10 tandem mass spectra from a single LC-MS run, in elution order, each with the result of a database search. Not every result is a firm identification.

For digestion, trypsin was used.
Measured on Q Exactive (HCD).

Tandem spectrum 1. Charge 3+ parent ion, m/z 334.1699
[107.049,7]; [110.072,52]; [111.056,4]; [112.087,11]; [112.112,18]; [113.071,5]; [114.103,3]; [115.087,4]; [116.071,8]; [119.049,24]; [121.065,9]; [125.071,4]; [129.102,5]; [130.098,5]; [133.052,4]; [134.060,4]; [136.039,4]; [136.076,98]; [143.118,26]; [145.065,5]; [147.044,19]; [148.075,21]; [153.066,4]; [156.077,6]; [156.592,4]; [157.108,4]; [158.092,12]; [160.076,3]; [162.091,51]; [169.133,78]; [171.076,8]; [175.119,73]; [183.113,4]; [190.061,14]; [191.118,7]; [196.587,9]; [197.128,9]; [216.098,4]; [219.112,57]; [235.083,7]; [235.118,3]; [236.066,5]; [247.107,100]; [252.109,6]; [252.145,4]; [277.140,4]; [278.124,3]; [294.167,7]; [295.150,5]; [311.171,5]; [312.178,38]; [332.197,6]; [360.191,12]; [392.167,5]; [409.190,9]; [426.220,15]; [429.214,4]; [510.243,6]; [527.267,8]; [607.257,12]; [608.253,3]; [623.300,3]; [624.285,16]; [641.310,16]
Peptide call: (+26.02)-YGLNTNHR, probable, 85%
PTMs: an acetaldehyde adduct on the N-terminus | Calculated monoisotopic mass: 999.4886 Da | Precursor neutral mass: 999.488 Da
Fragment matches:
110.07: immonium H
112.09: immonium R-NH3
136.08: immonium Y
156.59: y2^2
157.11: y1-H2O
158.09: y1-NH3
162.09: a1
175.12: y1
216.10: NT internal
219.11: a2
247.11: b2
252.11: NH internal
294.17: y2-H2O
295.15: y2-NH3
312.18: y2
332.20: a3
360.19: b3
409.19: y3-NH3
426.22: y3
510.24: y4-NH3
527.27: y4
623.30: y5-H2O
624.29: y5-NH3
641.31: y5

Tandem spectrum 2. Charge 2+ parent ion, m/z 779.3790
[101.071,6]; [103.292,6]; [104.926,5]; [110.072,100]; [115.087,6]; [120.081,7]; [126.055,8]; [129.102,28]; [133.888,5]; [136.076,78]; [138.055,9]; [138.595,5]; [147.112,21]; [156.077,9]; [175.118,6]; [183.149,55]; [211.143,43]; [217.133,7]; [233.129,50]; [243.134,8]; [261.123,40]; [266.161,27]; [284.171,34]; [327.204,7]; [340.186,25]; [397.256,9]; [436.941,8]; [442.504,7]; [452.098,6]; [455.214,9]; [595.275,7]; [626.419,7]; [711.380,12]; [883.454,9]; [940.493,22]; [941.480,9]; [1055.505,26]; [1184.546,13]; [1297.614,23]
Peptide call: YPLEDGTAGEQLHK, confident, 99%
PTMs: none | Calculated monoisotopic mass: 1556.7471 Da | Precursor neutral mass: 1556.743 Da | Cleavage: one end was not made by the enzyme
Fragment matches:
101.07: immonium Q
110.07: immonium H
129.10: y1-H2O
136.08: immonium Y
147.11: y1
183.15: PL-CO internal
211.14: PL internal
233.13: a2
243.13: LE internal
261.12: b2
266.16: y2-H2O
284.17: y2
340.19: PLE internal
397.26: y3
455.21: PLED internal
711.38: y6
883.45: y8
940.49: y9
1055.51: y10
1184.55: y11
1297.61: y12

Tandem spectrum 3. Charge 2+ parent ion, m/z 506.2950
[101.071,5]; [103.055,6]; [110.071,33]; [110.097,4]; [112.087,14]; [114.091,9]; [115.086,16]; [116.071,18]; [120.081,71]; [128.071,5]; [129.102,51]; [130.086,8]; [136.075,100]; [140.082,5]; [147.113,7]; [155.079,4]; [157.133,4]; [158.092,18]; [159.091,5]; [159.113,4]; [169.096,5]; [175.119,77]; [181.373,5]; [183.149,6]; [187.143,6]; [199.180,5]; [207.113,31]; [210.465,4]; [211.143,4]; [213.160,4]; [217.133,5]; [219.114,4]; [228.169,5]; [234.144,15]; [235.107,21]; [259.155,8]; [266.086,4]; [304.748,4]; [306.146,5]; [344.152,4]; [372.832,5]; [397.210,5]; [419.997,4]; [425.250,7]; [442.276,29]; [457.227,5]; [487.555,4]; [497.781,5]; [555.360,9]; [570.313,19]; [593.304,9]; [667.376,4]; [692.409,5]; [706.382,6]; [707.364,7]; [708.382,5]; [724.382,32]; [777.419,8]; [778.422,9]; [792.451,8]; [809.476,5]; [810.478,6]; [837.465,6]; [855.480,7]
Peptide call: RFH(+15.99)LPGIR, likely, 65%
Precursor neutral mass: 1010.575 Da
Fragment matches:
110.07: immonium H
112.09: immonium R-NH3
120.08: immonium F
158.09: y1-NH3
175.12: y1
183.15: LP-CO internal
211.14: LP internal
425.25: y4-NH3
442.28: y4
457.23: b3
497.78: precursor-NH3^2
555.36: y5
570.31: b4
706.38: b6-H2O
707.36: b6-NH3
724.38: b6
809.48: a7
837.47: b7
855.48: y7

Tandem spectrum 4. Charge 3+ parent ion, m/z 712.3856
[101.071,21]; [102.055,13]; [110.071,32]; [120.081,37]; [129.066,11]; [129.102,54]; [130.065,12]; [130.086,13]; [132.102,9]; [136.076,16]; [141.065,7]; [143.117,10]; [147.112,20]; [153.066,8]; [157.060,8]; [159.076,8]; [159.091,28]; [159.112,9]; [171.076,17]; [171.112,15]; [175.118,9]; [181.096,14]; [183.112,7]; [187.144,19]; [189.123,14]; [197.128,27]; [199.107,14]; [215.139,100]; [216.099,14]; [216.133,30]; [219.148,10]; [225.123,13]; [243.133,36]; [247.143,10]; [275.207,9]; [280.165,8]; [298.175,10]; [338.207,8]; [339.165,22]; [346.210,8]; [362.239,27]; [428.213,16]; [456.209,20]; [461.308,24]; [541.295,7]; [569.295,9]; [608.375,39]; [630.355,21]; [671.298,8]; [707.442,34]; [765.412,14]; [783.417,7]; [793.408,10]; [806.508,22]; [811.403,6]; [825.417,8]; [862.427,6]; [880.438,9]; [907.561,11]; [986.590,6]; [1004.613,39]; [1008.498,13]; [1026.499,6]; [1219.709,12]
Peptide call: ELLN(+0.98)SMNISQPTVVFVSKK, possible, 60%; or ELLNSMN(+0.98)ISQPTVVFVSKK, unlikely, 25%
Precursor neutral mass: 2134.135 Da
Fragment matches (first sequence):
101.07: immonium Q
102.06: a1
120.08: immonium F
129.10: y1-H2O
130.09: y1-NH3
147.11: y1
171.11: PT-CO internal
181.10: PT-H2O internal
199.11: PT internal
215.14: a2
216.10: SQ internal
216.13: SK internal
219.15: VF-CO internal
225.12: b2-H2O
243.13: b2
247.14: VF internal
275.21: y2
280.17: PTV-H2O internal
298.18: PTV internal
338.21: b3-H2O
346.21: VVF internal
362.24: y3
461.31: y4
608.38: y5
671.30: b6-H2O
707.44: y6
806.51: y7
907.56: y8
986.59: y9-H2O
1004.61: y9
1219.71: y11

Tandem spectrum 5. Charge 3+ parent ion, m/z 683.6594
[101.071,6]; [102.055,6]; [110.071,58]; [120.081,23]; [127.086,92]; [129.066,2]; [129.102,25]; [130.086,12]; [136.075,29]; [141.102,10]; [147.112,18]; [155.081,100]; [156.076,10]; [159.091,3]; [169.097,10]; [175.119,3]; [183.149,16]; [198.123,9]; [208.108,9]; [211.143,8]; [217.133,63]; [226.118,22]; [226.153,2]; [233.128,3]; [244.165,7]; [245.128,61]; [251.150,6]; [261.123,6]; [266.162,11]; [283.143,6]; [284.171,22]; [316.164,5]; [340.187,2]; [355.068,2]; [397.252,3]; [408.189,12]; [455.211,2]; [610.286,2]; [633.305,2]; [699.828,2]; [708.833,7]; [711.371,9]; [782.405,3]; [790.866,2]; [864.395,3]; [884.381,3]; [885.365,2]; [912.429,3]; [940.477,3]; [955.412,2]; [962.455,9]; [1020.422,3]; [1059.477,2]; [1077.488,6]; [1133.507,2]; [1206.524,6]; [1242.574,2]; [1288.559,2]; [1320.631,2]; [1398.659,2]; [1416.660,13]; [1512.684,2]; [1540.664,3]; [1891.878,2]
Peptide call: GPAPFYPLEDGTAGEQLHK plus a sodium ion in place of a proton (+21.982 Da), site not determined, probable, 90%
Precursor neutral mass: 2047.956 Da
Fragment matches:
101.07: immonium Q
102.06: immonium E
110.07: immonium H
120.08: immonium F
127.09: a2
129.07: AG internal
129.10: y1-H2O
130.09: y1-NH3
136.08: immonium Y
141.10: PA-CO internal
147.11: y1
155.08: b2
169.10: PA internal
183.15: PL-CO internal
198.12: a3
208.11: b3-H2O
211.14: PL internal
217.13: PF-CO internal
226.12: b3
233.13: YP-CO internal
245.13: PF internal
251.15: LH internal
261.12: YP internal
284.17: y2
316.16: APF internal
340.19: PLE internal
397.25: y3
408.19: PFY internal
633.31: b6
699.83: y13-H2O^2
708.83: y13^2
711.37: y6
782.41: y7
912.43: y16^2
940.48: y9
1059.48: y10-H2O
1077.49: y10
1206.52: y11
1398.66: y13-H2O
1416.66: y13

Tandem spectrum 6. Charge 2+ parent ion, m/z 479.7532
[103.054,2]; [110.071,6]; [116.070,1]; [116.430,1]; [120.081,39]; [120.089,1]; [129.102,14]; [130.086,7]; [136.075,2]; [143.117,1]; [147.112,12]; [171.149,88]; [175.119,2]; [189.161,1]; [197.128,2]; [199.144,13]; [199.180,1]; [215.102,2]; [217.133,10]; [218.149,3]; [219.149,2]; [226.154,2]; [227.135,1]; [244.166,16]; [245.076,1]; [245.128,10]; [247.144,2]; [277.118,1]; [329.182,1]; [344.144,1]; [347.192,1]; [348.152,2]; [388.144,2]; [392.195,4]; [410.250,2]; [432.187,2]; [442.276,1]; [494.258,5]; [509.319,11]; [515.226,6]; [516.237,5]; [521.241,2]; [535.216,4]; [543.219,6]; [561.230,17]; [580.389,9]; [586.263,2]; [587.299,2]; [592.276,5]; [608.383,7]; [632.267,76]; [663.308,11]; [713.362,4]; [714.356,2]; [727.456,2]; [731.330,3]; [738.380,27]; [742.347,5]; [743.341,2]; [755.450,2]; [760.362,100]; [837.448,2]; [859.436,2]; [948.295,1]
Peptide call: VVPFFEAK with a sodium ion in place of a proton (+21.982 Da); the site is not settled, probable, 90%
Precursor neutral mass: 957.492 Da
Fragment matches:
120.08: immonium F
129.10: y1-H2O
130.09: y1-NH3
147.11: y1
171.15: a2
197.13: VP internal
199.14: b2
217.13: PF-CO internal
218.15: y2
245.13: PF internal
392.20: PFF internal
516.24: y4
543.22: PFFE(+21.98) internal
663.31: y5
742.35: y6-H2O
743.34: y6-NH3
760.36: y6
859.44: y7

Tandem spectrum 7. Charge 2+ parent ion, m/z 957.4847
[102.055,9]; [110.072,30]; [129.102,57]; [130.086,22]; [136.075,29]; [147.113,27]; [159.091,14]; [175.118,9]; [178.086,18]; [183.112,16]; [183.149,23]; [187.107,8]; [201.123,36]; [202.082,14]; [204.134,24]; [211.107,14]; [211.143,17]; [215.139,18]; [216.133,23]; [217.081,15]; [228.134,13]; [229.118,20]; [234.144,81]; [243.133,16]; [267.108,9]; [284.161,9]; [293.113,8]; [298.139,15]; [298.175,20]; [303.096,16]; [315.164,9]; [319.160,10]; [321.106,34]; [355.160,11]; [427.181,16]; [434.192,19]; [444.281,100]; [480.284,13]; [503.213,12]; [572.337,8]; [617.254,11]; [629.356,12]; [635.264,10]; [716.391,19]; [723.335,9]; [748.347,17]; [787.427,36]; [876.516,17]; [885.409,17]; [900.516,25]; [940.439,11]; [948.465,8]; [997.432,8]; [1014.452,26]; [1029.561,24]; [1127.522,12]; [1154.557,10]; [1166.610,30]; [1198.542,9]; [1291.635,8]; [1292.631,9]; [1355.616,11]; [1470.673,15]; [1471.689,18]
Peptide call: (+42.01)-YDLSNLHEIASGGAPLSK, probable, 90%
PTMs: acetylation on the N-terminus | Calculated monoisotopic mass: 1912.9531 Da | Precursor neutral mass: 1912.955 Da
Fragment matches:
102.06: immonium E
110.07: immonium H
129.10: y1-H2O
130.09: y1-NH3
136.08: immonium Y
147.11: y1
178.09: a1
183.11: LS-H2O internal
183.15: PL-CO internal
201.12: LS internal
202.08: SN internal
211.14: PL internal
215.14: EI-CO internal
216.13: y2-H2O
228.13: NL internal
229.12: DL internal
234.14: y2
243.13: EI internal
267.11: HE internal
293.11: a2
298.18: PLS internal
303.10: b2-H2O
315.16: LSN internal
321.11: b2
434.19: b3
444.28: y4
503.21: b4-H2O
572.34: y6
617.25: b5-H2O
629.36: y7
635.26: b5
716.39: y8
748.35: b6
787.43: y9
885.41: b7
900.52: y10
948.47: precursor-H2O^2
997.43: b8-NH3
1014.45: b8
1029.56: y11
1127.52: b9
1166.61: y12
1470.67: b14
1471.69: b14+i

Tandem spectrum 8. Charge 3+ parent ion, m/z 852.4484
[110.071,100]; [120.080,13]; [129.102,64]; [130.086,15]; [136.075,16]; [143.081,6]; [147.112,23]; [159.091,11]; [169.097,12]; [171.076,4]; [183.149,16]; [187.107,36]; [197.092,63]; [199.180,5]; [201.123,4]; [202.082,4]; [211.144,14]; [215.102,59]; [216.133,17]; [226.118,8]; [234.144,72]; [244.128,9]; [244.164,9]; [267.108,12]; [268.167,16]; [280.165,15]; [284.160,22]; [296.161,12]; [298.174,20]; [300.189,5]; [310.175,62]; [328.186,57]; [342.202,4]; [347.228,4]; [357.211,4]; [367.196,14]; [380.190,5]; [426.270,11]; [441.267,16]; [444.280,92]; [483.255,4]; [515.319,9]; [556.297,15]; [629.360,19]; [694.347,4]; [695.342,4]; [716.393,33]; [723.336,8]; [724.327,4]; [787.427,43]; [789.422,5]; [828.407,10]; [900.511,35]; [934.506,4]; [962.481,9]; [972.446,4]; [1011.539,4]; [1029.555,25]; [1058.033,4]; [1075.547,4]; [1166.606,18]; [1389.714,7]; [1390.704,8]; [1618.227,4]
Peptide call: (+26.02)-STLIDKYDLSNLHEIASGGAPLSK, probable, 90%
PTMs: an acetaldehyde adduct on the N-terminus | Calculated monoisotopic mass: 2554.3279 Da | Precursor neutral mass: 2554.323 Da
Fragment matches:
110.07: immonium H
129.10: y1-H2O
130.09: y1-NH3
136.08: immonium Y
147.11: y1
169.10: AP internal
183.15: PL-CO internal
187.11: a2
197.09: b2-H2O
201.12: LS internal
202.08: SN internal
211.14: PL internal
215.10: b2
216.13: y2-H2O
226.12: GAP internal
234.14: y2
244.13: DK internal
267.11: HE internal
280.17: PLS-H2O internal
298.17: PLS internal
300.19: a3
310.18: b3-H2O
328.19: b3
342.20: LID internal
347.23: y3
357.21: IDK internal
380.19: LHE internal
426.27: y4-H2O
441.27: b4
444.28: y4
515.32: y5
556.30: b5
629.36: y7
716.39: y8
787.43: y9
828.41: b14^2
900.51: y10
962.48: b8
1011.54: y11-H2O
1029.56: y11
1058.03: y20^2
1166.61: y12
1389.71: b12

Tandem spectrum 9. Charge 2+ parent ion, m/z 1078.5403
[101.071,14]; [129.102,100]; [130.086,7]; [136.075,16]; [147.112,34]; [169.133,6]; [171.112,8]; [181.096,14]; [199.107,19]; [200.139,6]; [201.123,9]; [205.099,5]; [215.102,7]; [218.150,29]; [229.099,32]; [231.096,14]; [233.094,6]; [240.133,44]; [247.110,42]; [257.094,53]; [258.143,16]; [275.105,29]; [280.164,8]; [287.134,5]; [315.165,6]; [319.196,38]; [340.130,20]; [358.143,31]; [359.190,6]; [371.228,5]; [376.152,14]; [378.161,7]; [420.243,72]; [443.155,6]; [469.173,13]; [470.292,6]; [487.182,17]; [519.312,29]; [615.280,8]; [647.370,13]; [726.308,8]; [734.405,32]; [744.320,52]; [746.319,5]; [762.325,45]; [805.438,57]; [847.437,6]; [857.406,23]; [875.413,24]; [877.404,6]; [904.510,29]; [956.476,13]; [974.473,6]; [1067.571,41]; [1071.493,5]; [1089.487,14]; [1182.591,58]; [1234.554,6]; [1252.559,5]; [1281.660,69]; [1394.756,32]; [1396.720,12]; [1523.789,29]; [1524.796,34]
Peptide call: (+42.01)-TMTEKEIVDYVASQVTTAK, probable, 90%
PTMs: acetylation on the N-terminus | Calculated monoisotopic mass: 2155.0719 Da | Precursor neutral mass: 2155.066 Da
Fragment matches:
101.07: immonium Q
129.10: y1-H2O
130.09: y1-NH3
136.08: immonium Y
147.11: y1
171.11: VA internal
200.14: y2-H2O
201.12: y2-NH3
205.10: MT-CO internal
215.10: VD internal
218.15: y2
231.10: TE internal
233.09: MT internal
240.13: EK-H2O internal
247.11: a2
257.09: b2-H2O
258.14: EK internal
275.11: b2
287.13: ASQ internal
315.17: SQV internal
319.20: y3
358.14: b3-H2O
359.19: TEK internal
371.23: KEI internal
376.15: b3
420.24: y4
470.29: KEIV internal
487.18: b4-H2O
519.31: y5
615.28: b5-H2O
647.37: y6
734.41: y7
744.32: b6-H2O
762.33: b6
805.44: y8
857.41: b7-H2O
875.41: b7
904.51: y9
956.48: b8-H2O
974.47: b8
1067.57: y10
1071.49: b9-H2O
1182.59: y11
1234.55: b10-H2O
1252.56: b10
1281.66: y12
1394.76: y13
1523.79: y14
1524.80: y14+i

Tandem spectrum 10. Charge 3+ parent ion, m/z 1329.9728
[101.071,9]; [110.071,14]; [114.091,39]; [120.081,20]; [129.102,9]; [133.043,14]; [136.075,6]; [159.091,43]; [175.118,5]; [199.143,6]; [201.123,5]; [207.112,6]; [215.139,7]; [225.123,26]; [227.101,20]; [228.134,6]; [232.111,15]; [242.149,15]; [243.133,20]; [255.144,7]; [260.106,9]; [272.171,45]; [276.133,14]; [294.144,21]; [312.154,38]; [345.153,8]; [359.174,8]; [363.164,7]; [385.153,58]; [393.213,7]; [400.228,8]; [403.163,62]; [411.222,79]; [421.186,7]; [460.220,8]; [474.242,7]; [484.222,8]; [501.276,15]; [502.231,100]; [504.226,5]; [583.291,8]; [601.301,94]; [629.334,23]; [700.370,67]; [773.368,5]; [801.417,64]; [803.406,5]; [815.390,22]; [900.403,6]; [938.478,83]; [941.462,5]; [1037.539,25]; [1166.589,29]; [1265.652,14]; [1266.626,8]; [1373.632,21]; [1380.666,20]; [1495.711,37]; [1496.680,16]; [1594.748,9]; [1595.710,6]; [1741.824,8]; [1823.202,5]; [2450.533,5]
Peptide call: (+42.01)-VTC(+57.02)VVVDISKDDPEVQFSWFVDDVEVHTAQTQPR, probable, 90%
PTMs: acetylation on the N-terminus and carbamidomethylation on C3 | Calculated monoisotopic mass: 3986.8996 Da | Precursor neutral mass: 3986.897 Da
Fragment matches:
101.07: immonium Q
110.07: immonium H
114.09: a1
120.08: immonium F
133.04: immonium C(cam)
159.09: immonium W
175.12: y1
199.14: VV internal
201.12: IS internal
215.14: a2
225.12: b2-H2O
227.10: PE internal
228.13: VQ internal
232.11: C(+57.02)V-CO internal
243.13: b2
255.14: y2-NH3
260.11: C(+57.02)V internal
272.17: y2
276.13: QF internal
345.15: QFS-H2O internal
359.17: C(+57.02)VV internal
363.16: QFS internal
385.15: b3-H2O
400.23: y3
403.16: b3
421.19: FSW internal
460.22: TC(+57.02)VV internal
484.22: b4-H2O
501.28: y4
502.23: b4
583.29: b5-H2O
601.30: b5
629.33: y5
700.37: b6
801.42: y7
815.39: b7
938.48: y8
1037.54: y9
1166.59: y10
1265.65: y11
1380.67: y12
1495.71: y13
1741.82: y15